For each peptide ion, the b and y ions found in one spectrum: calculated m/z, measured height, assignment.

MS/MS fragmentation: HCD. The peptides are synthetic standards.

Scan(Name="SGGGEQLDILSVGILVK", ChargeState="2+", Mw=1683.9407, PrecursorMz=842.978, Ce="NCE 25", ions=[
    (145.061,14,"b2"),
    (147.113,121,"y1"),
    (202.082,23,"b3"),
    (246.181,140,"y2"),
    (259.104,68,"b4"),
    (359.265,344,"y3"),
    (388.146,277,"b5"),
    (472.349,86,"y4"),
    (516.205,287,"b6"),
    (529.371,465,"y5"),
    (628.439,191,"y6"),
    (629.289,389,"b7"),
    (649.408,46,"y12^2"),
    (713.929,20,"y13^2"),
    (715.471,663,"y7"),
    (742.440,10,"y14^2"),
    (744.316,269,"b8"),
    (770.951,39,"y15^2"),
    (799.462,25,"y16^2"),
    (828.555,745,"y8"),
    (857.400,285,"b9"),
    (941.639,347,"y9"),
    (970.484,202,"b10"),
    (1056.666,1000,"y10"),
    (1057.516,45,"b11"),
    (1156.584,42,"b12"),
    (1169.750,557,"y11"),
    (1213.606,53,"b13"),
    (1297.809,294,"y12"),
    (1326.690,63,"b14"),
    (1426.852,28,"y13"),
    (1439.774,30,"b15"),
    (1483.873,5,"y14"),
    (1538.842,23,"b16")
])

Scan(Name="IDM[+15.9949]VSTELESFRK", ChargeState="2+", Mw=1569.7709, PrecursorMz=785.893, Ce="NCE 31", ions=[
    (147.113,248,"y1"),
    (229.118,176,"b2"),
    (376.154,698,"b3"),
    (537.314,287,"y4"),
    (666.357,280,"y5"),
    (671.837,275,"y11^2"),
    (729.351,438,"y12^2"),
    (779.441,305,"y6"),
    (908.484,313,"y7"),
    (1009.531,438,"y8"),
    (1096.563,1000,"y9"),
    (1342.667,81,"y11")
])

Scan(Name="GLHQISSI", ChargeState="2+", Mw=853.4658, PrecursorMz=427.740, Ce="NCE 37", ions=[
    (110.071,736,"Imm-H"),
    (132.102,934,"y1"),
    (171.113,15,"b2"),
    (218.619,9,"b4^2"),
    (219.134,473,"y2"),
    (306.166,12,"y3"),
    (308.172,1000,"b3"),
    (318.677,16,"b6^2"),
    (436.230,980,"b4"),
    (549.314,200,"b5"),
    (636.346,52,"b6"),
    (723.378,12,"b7")
])

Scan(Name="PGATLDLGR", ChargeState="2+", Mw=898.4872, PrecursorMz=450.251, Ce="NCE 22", ions=[
    (155.081,461,"b2"),
    (175.119,37,"y1"),
    (226.119,491,"b3"),
    (232.140,80,"y2"),
    (327.166,208,"b4"),
    (337.695,15,"y6^2"),
    (345.224,516,"y3"),
    (373.214,17,"y7^2"),
    (440.250,122,"b5"),
    (460.251,434,"y4"),
    (555.277,279,"b6"),
    (573.336,441,"y5"),
    (668.361,14,"b7"),
    (674.383,542,"y6"),
    (725.383,8,"b8"),
    (745.420,499,"y7"),
    (802.442,1000,"y8")
])

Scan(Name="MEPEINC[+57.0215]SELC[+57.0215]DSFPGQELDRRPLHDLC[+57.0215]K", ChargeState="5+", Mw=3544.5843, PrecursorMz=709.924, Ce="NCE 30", ions=[
    (147.113,283,"y1"),
    (261.090,570,"b2"),
    (307.143,183,"y2"),
    (398.889,78,"y9^3"),
    (420.228,177,"y3"),
    (487.186,165,"b4"),
    (597.830,263,"y9^2"),
    (600.270,208,"b5"),
    (611.984,648,"y15^3"),
    (655.343,75,"y10^2"),
    (661.007,196,"y16^3"),
    (690.018,446,"y17^3"),
    (714.313,101,"b6"),
    (728.360,537,"y18^3"),
    (781.704,1000,"y19^3"),
    (819.398,314,"y20^3"),
    (862.413,115,"y21^3"),
    (882.450,109,"y7"),
    (891.423,151,"y22^3"),
    (917.473,920,"y15^2"),
    (991.007,123,"y16^2"),
    (1034.523,212,"y17^2"),
    (1092.037,158,"y18^2"),
    (1172.052,151,"y19^2")
])

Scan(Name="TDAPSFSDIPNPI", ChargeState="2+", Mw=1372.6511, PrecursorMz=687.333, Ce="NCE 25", ions=[
    (132.102,55,"y1"),
    (217.082,91,"b2"),
    (229.155,1000,"y2"),
    (288.119,73,"b3"),
    (343.198,54,"y3"),
    (440.250,367,"y4"),
    (553.334,46,"y5"),
    (619.272,57,"b6"),
    (821.331,54,"b8"),
    (934.415,196,"b9"),
    (1086.547,42,"y10"),
    (1145.511,125,"b11")
])